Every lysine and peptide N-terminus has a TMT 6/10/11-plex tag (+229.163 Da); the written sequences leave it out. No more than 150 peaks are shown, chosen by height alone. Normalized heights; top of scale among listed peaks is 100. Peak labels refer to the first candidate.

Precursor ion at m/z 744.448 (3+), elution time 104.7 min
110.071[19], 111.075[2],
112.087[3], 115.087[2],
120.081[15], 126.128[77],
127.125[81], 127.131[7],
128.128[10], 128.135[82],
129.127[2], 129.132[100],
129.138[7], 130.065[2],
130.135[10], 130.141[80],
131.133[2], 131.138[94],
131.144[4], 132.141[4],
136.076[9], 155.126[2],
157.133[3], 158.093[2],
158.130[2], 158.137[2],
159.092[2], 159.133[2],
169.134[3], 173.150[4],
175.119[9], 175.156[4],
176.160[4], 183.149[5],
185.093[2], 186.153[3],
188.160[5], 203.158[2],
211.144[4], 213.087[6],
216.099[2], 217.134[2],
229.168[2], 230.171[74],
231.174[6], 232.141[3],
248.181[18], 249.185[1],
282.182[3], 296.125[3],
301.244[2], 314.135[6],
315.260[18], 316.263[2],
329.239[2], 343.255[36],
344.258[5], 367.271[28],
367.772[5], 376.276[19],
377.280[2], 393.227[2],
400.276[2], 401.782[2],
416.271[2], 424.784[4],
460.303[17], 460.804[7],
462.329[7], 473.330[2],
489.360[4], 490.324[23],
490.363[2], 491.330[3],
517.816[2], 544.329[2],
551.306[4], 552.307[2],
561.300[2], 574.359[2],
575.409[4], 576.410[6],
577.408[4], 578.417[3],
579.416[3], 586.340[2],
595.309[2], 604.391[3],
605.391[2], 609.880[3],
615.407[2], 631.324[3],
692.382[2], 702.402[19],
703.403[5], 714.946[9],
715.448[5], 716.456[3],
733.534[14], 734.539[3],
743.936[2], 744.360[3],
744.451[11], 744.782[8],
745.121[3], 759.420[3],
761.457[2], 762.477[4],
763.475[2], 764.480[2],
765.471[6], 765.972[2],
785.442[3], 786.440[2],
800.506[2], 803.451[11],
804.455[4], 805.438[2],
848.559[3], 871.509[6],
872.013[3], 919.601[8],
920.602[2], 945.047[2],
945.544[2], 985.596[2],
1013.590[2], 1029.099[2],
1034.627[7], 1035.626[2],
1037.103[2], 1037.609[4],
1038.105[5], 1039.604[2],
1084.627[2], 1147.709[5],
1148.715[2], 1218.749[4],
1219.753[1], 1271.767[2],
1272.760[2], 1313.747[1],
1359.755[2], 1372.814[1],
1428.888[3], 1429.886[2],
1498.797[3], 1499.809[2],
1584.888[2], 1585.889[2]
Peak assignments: y1 (376.28); y2 (733.53); y2^2+ (367.27); y3 (848.56); y3^2+ (424.78); y4 (919.60); y4^2+ (460.30); y5 (1034.63); y5^2+ (517.82); y6 (1147.71); y6^2+ (574.36); y7 (1218.75); y7^2+ (609.88); y9 (1428.89); y9^2+ (714.95); y10^2+ (765.47); y12^2+ (871.51); y13^2+ (945.05); b1 (343.26); b2 (490.32); b4 (702.40); b5 (803.45); b7 (1013.59); b8 (1084.63); b12 (1498.80); y3-NH3^2+ (416.27); b5-H2O (785.44); a1 (315.26); a2 (462.33); a7 (985.60); precursor^3+ (744.45); int. PL-CO (183.15); int. PD-CO (185.09); int. PL (211.14); int. PD (213.09); int. PLA (282.18); int. PDT-H2O (296.13); int. PDT (314.14); int. AN[+0.9840]K (544.33); int. PDTPLA (595.31); F immonium (120.08); cleaved tag (230.17); tag reporter (126.13); tag reporter (127.13); tag reporter (127.13); tag reporter (128.13); tag reporter (128.14); tag reporter (129.13); tag reporter (129.13); tag reporter (129.14); tag reporter (130.14); tag reporter (130.14); tag reporter (131.13); tag reporter (131.14); tag reporter (131.14); tag reporter M+1 (132.14); cleaved tag M+1 (231.17); a1 M+1 (316.26); b1 M+1 (344.26); y2^2+ M+1 (367.77); y1 M+1 (377.28); y4^2+ M+1 (460.80); b2 M+1 (491.33); b4 M+1 (703.40); y9^2+ M+1 (715.45); y2 M+1 (734.54); precursor^3+ M+1 (744.78); precursor^3+ M+2 (745.12); y10^2+ M+1 (765.97); b5-H2O M+1 (786.44); b5 M+1 (804.46); y12^2+ M+1 (872.01); y4 M+1 (920.60); y13^2+ M+1 (945.54); y5 M+1 (1035.63); y6 M+1 (1148.72); y7 M+1 (1219.75); y9 M+1 (1429.89); b12 M+1 (1499.81)
Best match: LFPDTPLALDAN[+0.9840]KK
Confidence: high, 99%
Chemical formula: C95[13C]12H174N19[15N]3O28 | Explained intensity: 83% | Bonds covered: 11 of 13 | Observed mass: 2230.322 Da

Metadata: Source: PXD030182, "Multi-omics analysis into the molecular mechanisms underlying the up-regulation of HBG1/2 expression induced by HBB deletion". Sample species: Homo sapiens. Conditions of this sample: strain: HUDEP2; material: cells; mixed conditions: wild type and HBB knockout. Protein digestion was performed with trypsin. Instrument = LTQ Orbitrap; fragmentation = HCD.